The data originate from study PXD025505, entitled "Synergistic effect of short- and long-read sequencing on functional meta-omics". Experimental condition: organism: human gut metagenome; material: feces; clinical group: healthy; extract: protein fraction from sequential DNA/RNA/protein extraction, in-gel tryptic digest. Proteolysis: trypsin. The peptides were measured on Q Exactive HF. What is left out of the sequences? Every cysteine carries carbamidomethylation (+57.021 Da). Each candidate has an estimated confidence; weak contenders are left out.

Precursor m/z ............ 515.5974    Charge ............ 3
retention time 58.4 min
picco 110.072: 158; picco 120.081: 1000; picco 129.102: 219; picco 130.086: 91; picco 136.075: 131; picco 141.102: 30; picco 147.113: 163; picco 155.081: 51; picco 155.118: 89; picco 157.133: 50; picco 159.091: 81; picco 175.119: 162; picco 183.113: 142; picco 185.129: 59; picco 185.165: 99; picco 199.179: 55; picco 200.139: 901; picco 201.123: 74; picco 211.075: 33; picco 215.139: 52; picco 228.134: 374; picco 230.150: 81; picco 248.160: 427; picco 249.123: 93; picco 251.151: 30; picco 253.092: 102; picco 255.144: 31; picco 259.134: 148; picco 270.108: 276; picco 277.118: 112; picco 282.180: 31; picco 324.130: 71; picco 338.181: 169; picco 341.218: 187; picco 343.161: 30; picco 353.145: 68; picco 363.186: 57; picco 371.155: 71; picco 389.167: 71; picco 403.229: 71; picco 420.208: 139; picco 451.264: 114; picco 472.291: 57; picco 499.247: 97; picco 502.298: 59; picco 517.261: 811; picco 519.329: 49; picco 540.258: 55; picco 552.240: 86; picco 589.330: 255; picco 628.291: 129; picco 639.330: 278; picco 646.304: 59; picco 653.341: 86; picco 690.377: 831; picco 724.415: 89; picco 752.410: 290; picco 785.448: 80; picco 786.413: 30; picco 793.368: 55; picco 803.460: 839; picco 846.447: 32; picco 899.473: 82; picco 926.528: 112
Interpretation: VTHLMGLFEPGDTK (confidence 99%)
Monoisotopic mass: 1543.7705 Da
Precursor mass error: -0.1 ppm
Bond coverage: 11 of 13
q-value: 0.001
Identified fragments:
Imm-H 110.072
Imm-F 120.081
y1-18 129.102
y1-17 130.086
y1 147.113
internal PG 155.081
b2-18 183.113
b2 201.123
y2-18 230.150
y2 248.160
internal FE-28 249.123
internal HL 251.151
y5(2+) 259.134
internal PGD 270.108
internal FE 277.118
b3 338.181
y3 363.186
internal PGDT 371.155
y4 420.208
b4 451.264
y5-18 499.247
y5 517.261
y6-18 628.291
b6 639.330
y6 646.304
a7 724.415
b7 752.410
y7 793.368
b8 899.473